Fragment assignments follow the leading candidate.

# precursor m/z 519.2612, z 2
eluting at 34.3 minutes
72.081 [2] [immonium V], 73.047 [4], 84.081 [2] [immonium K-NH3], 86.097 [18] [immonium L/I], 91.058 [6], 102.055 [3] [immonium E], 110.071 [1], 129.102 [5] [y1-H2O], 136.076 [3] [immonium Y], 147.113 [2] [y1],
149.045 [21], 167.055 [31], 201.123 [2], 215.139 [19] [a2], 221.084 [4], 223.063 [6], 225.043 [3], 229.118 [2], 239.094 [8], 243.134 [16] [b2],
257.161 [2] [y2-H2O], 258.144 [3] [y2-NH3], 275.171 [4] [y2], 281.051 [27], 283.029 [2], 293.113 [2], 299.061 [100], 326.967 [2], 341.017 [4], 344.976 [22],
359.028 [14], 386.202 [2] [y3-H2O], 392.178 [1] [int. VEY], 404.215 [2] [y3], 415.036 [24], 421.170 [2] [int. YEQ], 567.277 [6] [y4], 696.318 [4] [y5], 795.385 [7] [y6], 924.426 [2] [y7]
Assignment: LEVEYEQK (very strong)
Monoisotopic mass: 1036.5077 Da | Intensity explained: 27% | Backbone bonds with an ion: 7 of 7 | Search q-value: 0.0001 | Source protein: WW domain-binding protein 11 (Wbp11, Q923D5) | Taxon: Mus musculus | Order taken from the database: none

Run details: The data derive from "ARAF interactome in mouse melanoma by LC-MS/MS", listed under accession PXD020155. Sample origin: Mus musculus. Conditions of this sample: strain: NRAS-mutated mouse melanoma cells; material: cultured melanoma cells; medium: HAM F-12 with 10% fetal bovine serum; extract: anti-ARAF immunoprecipitation, on-bead tryptic digest. Protease: trypsin. The mass spectrometer used was Q Exactive HF-X, with HCD as the fragmentation method.